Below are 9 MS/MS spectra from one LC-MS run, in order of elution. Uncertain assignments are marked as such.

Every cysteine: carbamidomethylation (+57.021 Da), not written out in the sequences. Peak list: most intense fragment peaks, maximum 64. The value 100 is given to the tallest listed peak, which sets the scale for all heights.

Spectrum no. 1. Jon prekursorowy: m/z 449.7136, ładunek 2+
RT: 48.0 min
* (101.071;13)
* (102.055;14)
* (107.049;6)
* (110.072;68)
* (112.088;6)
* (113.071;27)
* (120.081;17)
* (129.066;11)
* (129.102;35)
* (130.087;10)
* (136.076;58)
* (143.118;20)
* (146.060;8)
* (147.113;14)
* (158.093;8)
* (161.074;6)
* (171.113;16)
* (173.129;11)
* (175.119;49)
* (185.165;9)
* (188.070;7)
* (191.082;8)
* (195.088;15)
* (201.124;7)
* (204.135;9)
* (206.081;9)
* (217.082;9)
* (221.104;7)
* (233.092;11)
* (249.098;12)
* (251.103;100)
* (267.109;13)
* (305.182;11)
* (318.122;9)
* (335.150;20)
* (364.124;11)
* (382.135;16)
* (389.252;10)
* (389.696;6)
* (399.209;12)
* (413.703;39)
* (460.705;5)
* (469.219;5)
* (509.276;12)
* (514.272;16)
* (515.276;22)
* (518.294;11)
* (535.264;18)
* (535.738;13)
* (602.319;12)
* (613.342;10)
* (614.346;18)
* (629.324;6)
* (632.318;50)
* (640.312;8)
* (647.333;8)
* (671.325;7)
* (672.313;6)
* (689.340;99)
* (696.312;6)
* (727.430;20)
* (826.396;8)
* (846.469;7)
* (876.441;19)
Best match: GAEMGFTGK isolated at M+1, 0.90
Matched intensity: 14%
Order taken from the database: G1-A2, G5-F6
Marked peaks:
101.071 → a2
102.055 → Imm-E
120.081 → Imm-F
129.066 → b2
129.102 → y1-18
130.087 → y1-17
147.113 → y1
204.135 → y2
305.182 → y3
509.276 → y5
640.312 → y6

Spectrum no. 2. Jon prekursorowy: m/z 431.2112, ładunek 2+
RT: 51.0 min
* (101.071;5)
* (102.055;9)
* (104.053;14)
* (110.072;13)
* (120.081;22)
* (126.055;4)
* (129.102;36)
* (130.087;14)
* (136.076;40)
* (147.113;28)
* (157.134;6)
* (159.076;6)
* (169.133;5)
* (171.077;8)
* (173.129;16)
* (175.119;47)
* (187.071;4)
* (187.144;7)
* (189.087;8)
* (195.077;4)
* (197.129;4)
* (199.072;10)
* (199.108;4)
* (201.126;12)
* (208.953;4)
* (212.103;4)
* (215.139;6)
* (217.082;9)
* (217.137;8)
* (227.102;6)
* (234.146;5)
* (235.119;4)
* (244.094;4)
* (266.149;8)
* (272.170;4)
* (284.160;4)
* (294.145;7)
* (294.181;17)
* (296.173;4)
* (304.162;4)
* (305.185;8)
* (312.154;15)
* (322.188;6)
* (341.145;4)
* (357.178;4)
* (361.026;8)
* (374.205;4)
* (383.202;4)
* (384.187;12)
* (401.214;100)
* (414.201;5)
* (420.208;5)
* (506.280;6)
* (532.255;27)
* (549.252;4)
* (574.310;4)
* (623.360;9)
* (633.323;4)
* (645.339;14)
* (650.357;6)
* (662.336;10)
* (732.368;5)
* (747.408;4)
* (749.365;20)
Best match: ESLMPER, 0.99
Matched intensity: 39%
Order taken from the database: none
Marked peaks:
102.055 → a1
104.053 → Imm-M
175.119 → y1
189.087 → a2
199.072 → b2-18
217.082 → b2
304.162 → y2
312.154 → b3-18
383.202 → y3-18
384.187 → y3-17
401.214 → y3
532.255 → y4
645.339 → y5
732.368 → y6

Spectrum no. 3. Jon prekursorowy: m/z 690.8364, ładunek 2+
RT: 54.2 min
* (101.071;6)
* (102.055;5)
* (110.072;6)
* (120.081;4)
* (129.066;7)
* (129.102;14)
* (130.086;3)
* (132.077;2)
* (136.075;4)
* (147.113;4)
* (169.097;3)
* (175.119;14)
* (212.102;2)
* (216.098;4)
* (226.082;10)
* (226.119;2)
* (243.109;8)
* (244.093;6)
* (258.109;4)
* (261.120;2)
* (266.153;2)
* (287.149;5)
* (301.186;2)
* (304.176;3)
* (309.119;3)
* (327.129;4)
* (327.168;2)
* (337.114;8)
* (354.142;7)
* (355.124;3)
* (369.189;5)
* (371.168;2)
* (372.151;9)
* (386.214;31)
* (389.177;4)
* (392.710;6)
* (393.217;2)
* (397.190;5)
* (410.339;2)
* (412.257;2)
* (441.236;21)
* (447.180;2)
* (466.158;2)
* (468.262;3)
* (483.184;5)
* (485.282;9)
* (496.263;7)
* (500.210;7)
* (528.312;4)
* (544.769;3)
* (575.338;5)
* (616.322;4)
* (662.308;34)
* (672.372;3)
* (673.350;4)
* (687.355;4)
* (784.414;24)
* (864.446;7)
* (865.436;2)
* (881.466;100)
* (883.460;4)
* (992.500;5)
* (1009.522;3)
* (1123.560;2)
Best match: unknown

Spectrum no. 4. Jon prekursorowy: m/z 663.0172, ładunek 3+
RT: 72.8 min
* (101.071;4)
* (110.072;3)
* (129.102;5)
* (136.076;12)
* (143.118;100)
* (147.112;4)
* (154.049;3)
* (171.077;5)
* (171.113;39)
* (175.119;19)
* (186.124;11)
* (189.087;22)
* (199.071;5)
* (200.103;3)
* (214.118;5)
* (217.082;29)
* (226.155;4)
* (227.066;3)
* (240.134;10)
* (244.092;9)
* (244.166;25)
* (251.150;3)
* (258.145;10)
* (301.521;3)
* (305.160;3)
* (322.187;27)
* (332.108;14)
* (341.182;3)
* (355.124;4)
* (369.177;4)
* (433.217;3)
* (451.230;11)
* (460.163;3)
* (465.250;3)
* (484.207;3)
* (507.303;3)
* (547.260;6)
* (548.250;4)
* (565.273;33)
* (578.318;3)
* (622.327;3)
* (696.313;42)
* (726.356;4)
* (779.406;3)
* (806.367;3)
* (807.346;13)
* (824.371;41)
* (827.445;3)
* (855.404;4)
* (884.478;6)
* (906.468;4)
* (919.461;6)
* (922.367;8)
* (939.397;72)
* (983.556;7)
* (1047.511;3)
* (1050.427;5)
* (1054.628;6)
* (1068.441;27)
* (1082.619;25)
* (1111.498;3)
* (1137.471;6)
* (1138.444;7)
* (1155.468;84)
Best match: IGYPTAASAPHSIVN[+0.9840]GFKR, 0.35; else anything else, 0.65
Marked peaks:
110.072 → Imm-H
136.076 → Imm-Y
143.118 → a2
171.113 → b2
175.119 → y1
341.182 → int(PTAA)
507.303 → y4
578.318 → y10^2
622.327 → y5
827.445 → y16^2

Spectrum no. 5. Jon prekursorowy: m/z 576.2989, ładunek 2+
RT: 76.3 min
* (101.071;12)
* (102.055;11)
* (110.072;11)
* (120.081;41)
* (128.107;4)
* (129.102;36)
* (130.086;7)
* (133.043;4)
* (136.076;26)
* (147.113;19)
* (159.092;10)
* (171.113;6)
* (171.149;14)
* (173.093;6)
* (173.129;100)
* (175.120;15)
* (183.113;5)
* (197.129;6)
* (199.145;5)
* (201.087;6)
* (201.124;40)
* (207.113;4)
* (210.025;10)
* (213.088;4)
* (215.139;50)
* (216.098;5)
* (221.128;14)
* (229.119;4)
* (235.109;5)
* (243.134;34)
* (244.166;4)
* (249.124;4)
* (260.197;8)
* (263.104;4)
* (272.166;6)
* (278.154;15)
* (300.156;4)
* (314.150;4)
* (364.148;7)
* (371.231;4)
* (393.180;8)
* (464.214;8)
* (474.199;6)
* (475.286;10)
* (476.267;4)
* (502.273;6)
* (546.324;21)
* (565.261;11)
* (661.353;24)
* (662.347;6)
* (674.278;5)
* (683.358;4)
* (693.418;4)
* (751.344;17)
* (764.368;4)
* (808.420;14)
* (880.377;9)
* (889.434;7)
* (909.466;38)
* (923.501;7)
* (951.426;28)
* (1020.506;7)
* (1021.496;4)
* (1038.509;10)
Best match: IETFDASQLK, 0.99
Matched intensity: 42%
Order taken from the database: S7-Q8
Marked peaks:
101.071 → Imm-Q
102.055 → Imm-E
120.081 → Imm-F
129.102 → y1-18
130.086 → y1-17
147.113 → y1
215.139 → a2
243.134 → b2
260.197 → y2
364.148 → int(TFD)
371.231 → y3-17
475.286 → y4
546.324 → y5
661.353 → y6
808.420 → y7
909.466 → y8
1020.506 → y9-18
1038.509 → y9

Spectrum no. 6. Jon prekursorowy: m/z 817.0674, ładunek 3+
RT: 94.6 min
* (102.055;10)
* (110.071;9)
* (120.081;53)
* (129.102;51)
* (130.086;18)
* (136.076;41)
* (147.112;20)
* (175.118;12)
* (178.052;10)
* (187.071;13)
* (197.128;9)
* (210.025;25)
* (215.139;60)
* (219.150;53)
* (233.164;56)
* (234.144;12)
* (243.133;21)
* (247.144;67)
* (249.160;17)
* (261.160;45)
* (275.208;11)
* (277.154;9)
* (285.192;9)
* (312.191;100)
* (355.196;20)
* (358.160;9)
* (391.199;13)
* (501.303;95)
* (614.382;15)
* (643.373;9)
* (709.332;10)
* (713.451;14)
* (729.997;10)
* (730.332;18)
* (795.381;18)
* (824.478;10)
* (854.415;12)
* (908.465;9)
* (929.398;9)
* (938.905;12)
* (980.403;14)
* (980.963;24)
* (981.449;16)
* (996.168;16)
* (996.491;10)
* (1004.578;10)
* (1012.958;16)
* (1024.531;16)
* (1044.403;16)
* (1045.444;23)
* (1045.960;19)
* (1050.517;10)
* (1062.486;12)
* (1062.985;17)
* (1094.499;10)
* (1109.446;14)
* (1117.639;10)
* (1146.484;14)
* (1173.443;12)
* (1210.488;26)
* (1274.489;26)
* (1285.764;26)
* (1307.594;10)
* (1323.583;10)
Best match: IEDSMDQGGETPALYQVIPEKK isolated at M+1, 0.80; else IEDSMDQ[+0.9840]GGETPALYQVIPEKK, 0.10
Marked peaks for the leading candidate:
102.055 → Imm-E
129.102 → y1-18
130.086 → y1-17
136.076 → Imm-Y
147.112 → y1
215.139 → a2
243.133 → b2
275.208 → y2
355.196 → int(PEK)
358.160 → b3
391.199 → int(YQV)
501.303 → y4
614.382 → y5
643.373 → y11^2
713.451 → y6
824.478 → y7-17
1004.578 → y8
1044.403 → b10-18
1285.764 → y11

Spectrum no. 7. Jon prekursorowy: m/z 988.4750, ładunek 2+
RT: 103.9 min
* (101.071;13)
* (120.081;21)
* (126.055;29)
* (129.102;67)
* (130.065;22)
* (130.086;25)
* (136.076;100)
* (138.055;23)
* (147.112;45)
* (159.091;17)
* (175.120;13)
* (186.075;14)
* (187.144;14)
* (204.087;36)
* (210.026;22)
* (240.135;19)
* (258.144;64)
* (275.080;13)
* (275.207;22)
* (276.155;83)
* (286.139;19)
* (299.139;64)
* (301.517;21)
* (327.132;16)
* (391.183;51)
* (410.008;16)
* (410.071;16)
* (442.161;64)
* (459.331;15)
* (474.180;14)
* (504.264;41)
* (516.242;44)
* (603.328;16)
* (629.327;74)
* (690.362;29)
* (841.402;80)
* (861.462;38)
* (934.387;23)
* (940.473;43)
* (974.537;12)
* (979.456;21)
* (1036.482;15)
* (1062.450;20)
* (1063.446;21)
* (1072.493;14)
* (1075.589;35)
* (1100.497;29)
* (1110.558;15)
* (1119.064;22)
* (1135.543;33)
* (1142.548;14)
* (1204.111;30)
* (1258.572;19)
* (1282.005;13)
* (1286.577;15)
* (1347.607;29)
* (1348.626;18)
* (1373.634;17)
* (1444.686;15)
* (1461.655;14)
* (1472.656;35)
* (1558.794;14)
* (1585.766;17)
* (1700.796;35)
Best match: TRD[+14.0157]EIPDVCWSVLDEK, 0.45; else TRDE[+14.0157]IPDVCWSVLDEK, 0.25; else TR[+14.0157]DEIPDVCWSVLDEK, 0.20
Marked peaks for the leading candidate:
129.102 → y1-18
130.086 → y1-17
147.112 → y1
159.091 → Imm-W
258.144 → y2-18
276.155 → y2
391.183 → y3
504.264 → y4
516.242 → b4
603.328 → y5
629.327 → b5
690.362 → y6
841.402 → b7
940.473 → b8
979.456 → prec-18^2
1036.482 → y8
1100.497 → b9
1135.543 → y9
1286.577 → b10
1347.607 → y11
1373.634 → b11
1444.686 → a12
1472.656 → b12
1585.766 → b13
1700.796 → b14

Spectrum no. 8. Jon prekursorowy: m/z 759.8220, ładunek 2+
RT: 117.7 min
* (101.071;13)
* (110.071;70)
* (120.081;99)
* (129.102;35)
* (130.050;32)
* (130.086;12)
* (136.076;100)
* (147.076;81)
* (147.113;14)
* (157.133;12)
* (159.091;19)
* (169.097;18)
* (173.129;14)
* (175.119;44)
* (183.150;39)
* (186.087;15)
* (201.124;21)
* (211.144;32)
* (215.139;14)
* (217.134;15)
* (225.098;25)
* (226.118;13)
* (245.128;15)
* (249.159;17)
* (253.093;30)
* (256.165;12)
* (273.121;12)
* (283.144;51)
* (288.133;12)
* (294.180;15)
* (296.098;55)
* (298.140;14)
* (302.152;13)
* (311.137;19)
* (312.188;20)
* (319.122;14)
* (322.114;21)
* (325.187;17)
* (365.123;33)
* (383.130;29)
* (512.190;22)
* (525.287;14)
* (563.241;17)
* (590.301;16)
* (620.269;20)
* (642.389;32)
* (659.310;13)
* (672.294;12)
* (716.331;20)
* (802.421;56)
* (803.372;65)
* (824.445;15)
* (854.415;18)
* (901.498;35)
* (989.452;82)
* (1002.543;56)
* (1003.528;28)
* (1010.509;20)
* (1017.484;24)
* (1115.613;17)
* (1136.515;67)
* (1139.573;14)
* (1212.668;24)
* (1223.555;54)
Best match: [+43.0058]-DHSFWSGYFSSR, 0.80; else anything else, 0.20
Marked peaks:
110.071 → Imm-H
120.081 → Imm-F
136.076 → Imm-Y
159.091 → Imm-W
175.119 → y1
225.098 → int(HS)
245.128 → y2-17
283.144 → int(YF-28)
296.098 → b2
311.137 → int(YF)
365.123 → b3-18
383.130 → b3
512.190 → b4-18
659.310 → y5
672.294 → y11-17^2
716.331 → y6
803.372 → y7
989.452 → y8
1136.515 → y9
1223.555 → y10

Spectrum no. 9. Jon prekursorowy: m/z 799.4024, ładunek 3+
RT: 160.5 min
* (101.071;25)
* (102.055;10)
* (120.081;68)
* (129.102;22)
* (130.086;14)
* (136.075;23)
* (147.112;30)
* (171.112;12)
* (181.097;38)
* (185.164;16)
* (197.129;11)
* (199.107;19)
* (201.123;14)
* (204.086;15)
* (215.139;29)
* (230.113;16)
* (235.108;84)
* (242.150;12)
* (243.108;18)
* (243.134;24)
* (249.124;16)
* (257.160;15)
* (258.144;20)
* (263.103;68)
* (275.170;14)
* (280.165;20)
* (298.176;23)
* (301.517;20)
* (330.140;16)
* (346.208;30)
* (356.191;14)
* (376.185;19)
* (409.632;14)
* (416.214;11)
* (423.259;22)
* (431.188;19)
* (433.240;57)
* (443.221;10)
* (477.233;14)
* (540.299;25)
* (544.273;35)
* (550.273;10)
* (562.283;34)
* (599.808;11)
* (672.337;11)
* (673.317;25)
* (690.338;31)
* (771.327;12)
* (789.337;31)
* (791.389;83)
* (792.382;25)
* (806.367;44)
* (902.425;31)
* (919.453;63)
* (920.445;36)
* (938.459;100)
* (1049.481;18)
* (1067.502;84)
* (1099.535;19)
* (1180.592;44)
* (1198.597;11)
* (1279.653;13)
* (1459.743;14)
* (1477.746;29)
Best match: N[+0.9840]FITSNQLPTVIEFTQESAQK, 0.98
Matched intensity: 90%
Order taken from the database: N1-F2, S5-Q7, P9-T10
Marked peaks:
101.071 → Imm-Q
102.055 → Imm-E
120.081 → Imm-F
129.102 → y1-18
130.086 → y1-17
147.112 → y1
171.112 → int(PT-28)
181.097 → int(PT-18)
197.129 → int(IT-18)
199.107 → int(PT)
201.123 → int(TV)
215.139 → int(IT)
230.113 → int(TQ)
235.108 → a2
242.150 → int(QL)
243.108 → int(NQ)
243.134 → int(IE)
249.124 → int(FT)
257.160 → y2-18
258.144 → y2-17
263.103 → b2
275.170 → y2
280.165 → int(PTV-18)
298.176 → int(PTV)
330.140 → int(SNQ)
346.208 → y3
356.191 → int(NQL)
376.185 → b3
416.214 → y4-17
431.188 → int(TSNQ)
433.240 → y4
443.221 → int(SNQL)
477.233 → b4
540.299 → int(PTVIE)
544.273 → y5-18
562.283 → y5
672.337 → y6-18
673.317 → y6-17
690.338 → y6
789.337 → b7-17
791.389 → y7
806.367 → b7
902.425 → b8-17
919.453 → b8
920.445 → y8-18
938.459 → y8
1049.481 → y9-18
1067.502 → y9
1099.535 → b10-18
1180.592 → y10
1198.597 → b11-18
1279.653 → y11
1459.743 → y13-18
1477.746 → y13

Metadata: Species sampled: Dreissena rostriformis bugensis. Digestive gland lysed in urea/thiourea/CHAPS buffer, sonicated, reduced, alkylated and trypsin-digested in solution; nano-LC on PepMap C18 (50 cm) with 170 min gradient; Q Exactive HF-X data-dependent acquisition, top 15. Sample details: material: digestive gland. Enzyme used for proteolysis: trypsin. MS instrument: Q Exactive HF-X.